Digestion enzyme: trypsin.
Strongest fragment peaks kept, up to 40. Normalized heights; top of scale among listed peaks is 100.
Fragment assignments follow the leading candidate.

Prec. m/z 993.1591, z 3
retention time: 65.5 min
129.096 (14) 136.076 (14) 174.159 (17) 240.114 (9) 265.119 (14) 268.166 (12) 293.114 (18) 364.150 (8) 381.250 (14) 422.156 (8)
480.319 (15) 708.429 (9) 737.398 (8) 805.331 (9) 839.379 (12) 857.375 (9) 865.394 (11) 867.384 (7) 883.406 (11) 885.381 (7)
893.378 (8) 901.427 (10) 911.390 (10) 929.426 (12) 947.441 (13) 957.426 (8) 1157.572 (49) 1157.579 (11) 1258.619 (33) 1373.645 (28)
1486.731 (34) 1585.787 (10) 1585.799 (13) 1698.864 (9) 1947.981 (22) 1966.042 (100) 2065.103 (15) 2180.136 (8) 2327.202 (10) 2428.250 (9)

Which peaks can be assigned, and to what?
- 1966.042: y18
- 1157.572: y10
- 1486.731: y13
- 1258.619: y11
- 1373.645: y12
- 293.114: b2
- 480.319: PGLLV internal
- 2065.103: y19
- 265.119: a2
- 381.250: PGLL internal
- 136.076: immonium Y
- 1585.799: y14
- 268.166: PGL internal
- 2327.202: y21
- 2428.250: y22
- 2180.136: y20
- 364.150: TFD internal
- 422.156: b3
- 737.398: y6

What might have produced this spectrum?
YEEQTFDVPGLLVIDTPGHESFTNLR 0.99

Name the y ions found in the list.
y6, y10, y11, y12, y13, y14, y18, y19, y20, y21 and y22.

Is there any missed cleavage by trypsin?
Zero missed sites.

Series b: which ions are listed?
b2 and b3.

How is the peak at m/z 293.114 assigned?
You are looking at b2 at m/z 293.114, which corresponds to the first 2 residues (YE), charge 1+.